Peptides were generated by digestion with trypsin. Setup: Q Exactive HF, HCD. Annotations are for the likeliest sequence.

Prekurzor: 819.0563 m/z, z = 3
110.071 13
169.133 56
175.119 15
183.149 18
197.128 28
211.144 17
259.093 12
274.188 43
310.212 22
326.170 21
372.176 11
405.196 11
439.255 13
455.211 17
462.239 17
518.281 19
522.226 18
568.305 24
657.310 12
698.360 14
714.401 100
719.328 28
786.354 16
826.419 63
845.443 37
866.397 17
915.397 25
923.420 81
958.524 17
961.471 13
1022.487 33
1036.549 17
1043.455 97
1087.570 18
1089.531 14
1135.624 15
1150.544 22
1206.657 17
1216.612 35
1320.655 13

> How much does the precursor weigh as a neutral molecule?
2454.147 Da, which is the difference m/z − 1.00728 multiplied by 3.

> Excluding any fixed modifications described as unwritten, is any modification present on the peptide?
No modifications to list.

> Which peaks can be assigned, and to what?
ion	m/z
y3 +EEK	405.196
y4 +L	518.281
y6 +PV	714.401
y7 +M	845.443
y8 +L	958.524
y9 +E	1087.570
y10 +E	1216.612
b5	657.310
b6 +E	786.354
b7 +E	915.397
b8 +Q	1043.455
b8²⁺	522.226
y12-NH3²⁺	698.360
y14-H2O²⁺	826.419
int PV-CO	169.133
int PV	197.128
int EE	259.093
int PVL	310.212
int PVE	326.170
int EEL	372.176
int PVLE	439.255
int PVEE	455.211
immonium H	110.071

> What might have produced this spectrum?
VWAHYEEQPVEELMPVLEEK (confidence 0.90)